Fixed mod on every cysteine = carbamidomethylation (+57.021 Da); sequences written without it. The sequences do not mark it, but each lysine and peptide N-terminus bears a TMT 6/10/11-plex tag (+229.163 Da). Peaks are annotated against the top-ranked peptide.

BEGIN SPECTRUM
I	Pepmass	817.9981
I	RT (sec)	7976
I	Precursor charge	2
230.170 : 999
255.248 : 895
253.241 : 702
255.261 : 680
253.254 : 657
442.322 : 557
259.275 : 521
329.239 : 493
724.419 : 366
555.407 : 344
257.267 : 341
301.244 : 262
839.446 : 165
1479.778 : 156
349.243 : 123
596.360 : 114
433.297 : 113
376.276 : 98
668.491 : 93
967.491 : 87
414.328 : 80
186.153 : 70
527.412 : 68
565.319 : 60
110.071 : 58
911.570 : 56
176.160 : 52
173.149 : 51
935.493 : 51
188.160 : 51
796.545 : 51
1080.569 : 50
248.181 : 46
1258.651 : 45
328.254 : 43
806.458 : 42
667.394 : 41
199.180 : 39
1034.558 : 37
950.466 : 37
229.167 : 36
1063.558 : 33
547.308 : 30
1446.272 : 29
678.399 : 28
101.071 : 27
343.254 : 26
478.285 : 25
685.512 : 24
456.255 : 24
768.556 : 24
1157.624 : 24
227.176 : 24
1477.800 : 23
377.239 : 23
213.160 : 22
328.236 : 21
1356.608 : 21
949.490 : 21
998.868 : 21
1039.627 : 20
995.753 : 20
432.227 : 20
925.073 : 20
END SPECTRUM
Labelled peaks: cleaved tag 230.170, b2 442.322, b1 329.239, y5 724.419, b3 555.407, a1 301.244, y6 839.446, y3 596.360, y2 433.297, y1 376.276, b4 668.491, a2 414.328, a3 527.412, b6 911.570, b5 796.545, y4 667.394, y8-NH3 1063.558, immonium Q 101.071, a5 768.556, b8 1039.627
Candidates: {"VLILQN[Deamidated]GAYGK": "99%"}
Elemental formula: C70[13C]8H129N15[15N]2O20; Explained intensity: 43%; Backbone bonds with an ion: 10 of 10; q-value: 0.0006; Protein's organism: Mytilus galloprovincialis

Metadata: Sample from Mytilus galloprovincialis. Recorded for this sample: material: oocytes; multiplexed conditions: seawater control, DMSO 1.5 M, ethylene glycol 1.5 M, each cryoprotectant with flash freezing or monitored slow freezing; fraction: 6. Proteins were subjected to digestion with trypsin. The instrument in this experiment was LTQ Orbitrap Elite.